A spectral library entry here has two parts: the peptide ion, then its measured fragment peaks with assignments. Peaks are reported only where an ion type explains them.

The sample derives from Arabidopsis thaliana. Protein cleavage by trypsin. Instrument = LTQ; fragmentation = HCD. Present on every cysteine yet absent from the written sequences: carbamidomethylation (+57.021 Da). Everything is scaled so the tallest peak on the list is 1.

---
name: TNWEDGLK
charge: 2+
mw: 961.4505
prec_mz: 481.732
mz: [129.102, 130.086, 147.113, 159.091, 216.098, 317.217, 432.241, 561.286, 747.367, 844.385]
intensity: [1.00, 0.62, 0.93, 0.46, 0.73, 0.44, 0.39, 0.48, 0.84, 0.32]
label: ["y_1-H2O+", "y_1-NH3+", "y_1+", "imm(W)", "b_2+", "y_3+", "y_4+", "y_5+", "y_6+", "y_7-NH3+"]
Estimated probability: 99%